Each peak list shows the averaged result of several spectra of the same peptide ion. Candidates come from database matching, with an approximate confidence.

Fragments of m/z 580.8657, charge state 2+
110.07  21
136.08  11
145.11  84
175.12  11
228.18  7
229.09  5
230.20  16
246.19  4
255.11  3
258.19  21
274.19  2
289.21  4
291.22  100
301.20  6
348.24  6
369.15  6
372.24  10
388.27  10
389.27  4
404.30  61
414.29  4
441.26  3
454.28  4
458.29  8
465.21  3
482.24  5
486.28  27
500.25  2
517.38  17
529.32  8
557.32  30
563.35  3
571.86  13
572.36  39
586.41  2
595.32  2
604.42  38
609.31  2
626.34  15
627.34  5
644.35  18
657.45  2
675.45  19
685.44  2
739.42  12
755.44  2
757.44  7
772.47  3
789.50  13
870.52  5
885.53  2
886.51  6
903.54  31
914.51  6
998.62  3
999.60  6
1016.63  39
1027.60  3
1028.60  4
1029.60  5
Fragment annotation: 291.22 -> y(1)+ +K[+144.1021]; 404.30 -> y(2)+ +L; 517.38 -> y(3)+ +I; 604.42 -> y(4)+ +S; 675.45 -> y(5)+ +A; 789.50 -> y(6)+ +N; 903.54 -> y(7)+ +N; 258.19 -> b(1)+ +[+144.1021]-L; 372.24 -> b(2)+ +N; 486.28 -> b(3)+ +N; 557.32 -> b(4)+ +A; 644.35 -> b(5)+ +S; 757.44 -> b(6)+ +I; 870.52 -> b(7)+ +L; 274.19 -> y(1)-NH3+; 586.41 -> y(4)-H2O+; 657.45 -> y(5)-H2O+; 772.47 -> y(6)-NH3+; 885.53 -> y(7)-H2O+; 886.51 -> y(7)-NH3+; 626.34 -> b(5)-H2O+; 739.42 -> b(6)-H2O+; 230.20 -> a(1)+; 458.29 -> a(3)+; 529.32 -> a(4)+; 571.86 -> precursor-H2O++; 572.36 -> precursor-NH3++; 229.09 -> internal NN; 145.11 -> tag ion; 627.34 -> b(5)-H2O+ isotope
Rank 1: [+144.1021]-LNNASILK[+144.1021], probability 99%
Calculated mass: 1159.7168 Da
Share of listed intensity explained: 77%
Backbone bonds with an ion: 7 of 7
Protein: Proliferating cell nuclear antigen 1 (PCNA1, P61074)
Species: Plasmodium falciparum
Residues whose order the peaks leave open: none

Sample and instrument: Biological source: Plasmodium falciparum. Fragmented using HCD.